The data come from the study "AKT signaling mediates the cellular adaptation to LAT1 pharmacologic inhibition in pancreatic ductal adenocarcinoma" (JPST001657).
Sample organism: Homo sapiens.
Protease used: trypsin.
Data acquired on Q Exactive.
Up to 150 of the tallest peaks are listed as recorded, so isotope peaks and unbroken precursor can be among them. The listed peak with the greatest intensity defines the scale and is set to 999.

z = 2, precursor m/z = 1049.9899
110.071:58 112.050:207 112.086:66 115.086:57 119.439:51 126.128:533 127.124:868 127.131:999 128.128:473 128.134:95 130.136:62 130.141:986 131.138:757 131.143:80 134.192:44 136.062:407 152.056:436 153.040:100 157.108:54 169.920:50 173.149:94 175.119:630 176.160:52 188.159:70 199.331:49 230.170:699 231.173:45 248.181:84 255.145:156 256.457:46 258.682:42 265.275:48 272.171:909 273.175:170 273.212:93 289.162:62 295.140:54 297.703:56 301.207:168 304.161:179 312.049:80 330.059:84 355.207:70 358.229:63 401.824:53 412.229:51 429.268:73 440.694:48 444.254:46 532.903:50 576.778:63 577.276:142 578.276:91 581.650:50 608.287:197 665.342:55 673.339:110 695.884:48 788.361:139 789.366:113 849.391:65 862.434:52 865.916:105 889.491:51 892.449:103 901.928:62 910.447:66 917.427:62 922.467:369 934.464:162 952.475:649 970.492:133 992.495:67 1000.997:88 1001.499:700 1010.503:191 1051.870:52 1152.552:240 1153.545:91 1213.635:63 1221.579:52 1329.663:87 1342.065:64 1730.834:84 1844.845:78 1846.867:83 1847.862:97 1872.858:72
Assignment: [+229.1629]-AGAEDDEEK[+229.1629]GEGT[+79.9663]PR
Reliability: 0.99
Competing matches: none close
Molecular formula: C77[13C]8H138N21[15N]2O36P | Theoretical neutral mass: 2097.9622 Da | Precursor mass error: +1.5 ppm | Bonds covered: 7 of 14 | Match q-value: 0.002 | Protein: Zinc finger CCCH domain-containing protein 18 (ZC3H18, Q86VM9) | Protein's organism: Homo sapiens | Precursor neutral mass: 2097.965 Da | Order taken from the database: E4-D5, E7-T13
Matched peaks: 112.086 -> Imm-R-NH3, 126.128 -> tag reporter, 127.124 -> tag reporter, 127.131 -> tag reporter, 128.128 -> tag reporter, 128.134 -> tag reporter, 130.136 -> tag reporter, 130.141 -> tag reporter, 131.138 -> tag reporter, 131.143 -> tag reporter, 157.108 -> y1-H2O, 175.119 -> y1, 230.170 -> whole tag, 231.173 -> whole tag+i, 255.145 -> y2-NH3, 272.171 -> y2, 273.175 -> y2+i, 273.212 -> a1, 301.207 -> b1, 355.207 -> y3-H3PO4, 358.229 -> b2, 412.229 -> y4-H3PO4, 429.268 -> b3, 673.339 -> b5, 788.361 -> b6, 789.366 -> b6+i, 1000.997 -> prec-H3PO4(2+), 1213.635 -> y9-H3PO4